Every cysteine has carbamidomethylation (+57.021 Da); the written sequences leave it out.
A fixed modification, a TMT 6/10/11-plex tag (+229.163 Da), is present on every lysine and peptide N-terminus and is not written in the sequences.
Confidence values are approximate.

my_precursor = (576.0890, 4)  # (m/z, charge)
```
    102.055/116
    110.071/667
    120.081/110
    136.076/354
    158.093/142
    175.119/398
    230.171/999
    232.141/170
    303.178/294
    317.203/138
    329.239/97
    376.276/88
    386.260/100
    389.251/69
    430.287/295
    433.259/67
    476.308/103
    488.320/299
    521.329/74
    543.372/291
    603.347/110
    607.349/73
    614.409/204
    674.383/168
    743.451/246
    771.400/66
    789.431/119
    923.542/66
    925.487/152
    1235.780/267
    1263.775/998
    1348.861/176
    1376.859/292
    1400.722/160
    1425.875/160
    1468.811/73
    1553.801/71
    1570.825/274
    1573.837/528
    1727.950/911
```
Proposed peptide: SILAEYKIHNADVTLR
Confidence: 0.99
Also possible: nothing close
Elemental formula: C98[13C]8H175N25[15N]2O29
Explained intensity: 65%
Protein match: Developmentally-regulated GTP-binding protein 1 (DRG1, Q9Y295)
Species: Homo sapiens
Precursor neutral mass: 2300.327 Da
Residues the ladder does not order: Y6-K7, H9-N10, T14-L15
Explained peaks: Imm-E = 102.055, Imm-H = 110.071, Imm-Y = 136.076, y1-NH3 = 158.093, y1 = 175.119, whole tag = 230.171, b1 = 317.203, y3 = 389.251, b2 = 430.287, y4 = 488.320, YK internal = 521.329, b3 = 543.372, y5 = 603.347, b4 = 614.409, y6 = 674.383, b5 = 743.451, y7-NH3 = 771.400, y8 = 925.487, a7 = 1235.780, b7 = 1263.775, a8 = 1348.861, b8 = 1376.859

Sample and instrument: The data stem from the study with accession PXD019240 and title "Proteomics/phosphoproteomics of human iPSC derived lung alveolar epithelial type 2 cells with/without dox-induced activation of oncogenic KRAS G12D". Species: Homo sapiens. Experimental condition: strain: iPSC line with NKX2-1 GFP and SFTPC tdTomato reporters; material: iPSC-derived alveolar epithelial type 2 cells; genotype: doxycycline-inducible KRAS G12D in AAVS1; extract: whole proteome; tmt mix: doxycycline vs vehicle. enzyme=trypsin. Measurements were performed with Q Exactive HF-X as the instrument. Note that fragments of known charge are reported as if singly charged.